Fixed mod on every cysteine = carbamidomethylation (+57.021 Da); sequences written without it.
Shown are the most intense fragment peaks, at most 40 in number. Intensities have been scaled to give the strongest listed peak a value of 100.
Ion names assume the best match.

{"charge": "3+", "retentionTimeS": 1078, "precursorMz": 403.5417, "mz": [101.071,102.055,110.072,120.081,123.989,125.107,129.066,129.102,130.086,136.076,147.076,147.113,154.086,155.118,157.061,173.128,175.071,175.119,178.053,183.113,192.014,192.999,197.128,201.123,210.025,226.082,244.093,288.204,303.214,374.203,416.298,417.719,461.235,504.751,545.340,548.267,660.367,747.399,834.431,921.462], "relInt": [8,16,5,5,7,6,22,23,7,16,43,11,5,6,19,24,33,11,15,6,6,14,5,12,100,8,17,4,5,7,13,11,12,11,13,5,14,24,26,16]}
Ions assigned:
- 834.431: y7+
- 173.128: a2+
- 747.399: y6+
- 129.102: y1-H2O+
- 102.055: immonium E
- 921.462: y8+
- 660.367: y5+
- 545.340: y4+
- 416.298: y3+
- 461.235: y8++
- 201.123: b2+
- 504.751: y9++
- 417.719: y7++
- 147.113: y1+
- 374.203: y6++
- 130.086: y1-NH3+
- 183.113: b2-H2O+
- 303.214: y2+
- 548.267: y10++
Best match: LSSSSSDELRK (prob. 99%)
Formula: C48H85N15O21
Calculated monoisotopic mass: 1207.6044 Da
Cleavages seen: 10 of 10
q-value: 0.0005
Measured neutral mass: 1207.603 Da
Residues whose order the peaks leave open: none

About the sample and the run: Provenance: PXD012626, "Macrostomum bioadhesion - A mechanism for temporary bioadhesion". Species of origin: Macrostomum lignano. The sample: strain: DV1; material: adhesive footprints. For digestion, trypsin was used. Instrument = Q Exactive; fragmentation = HCD.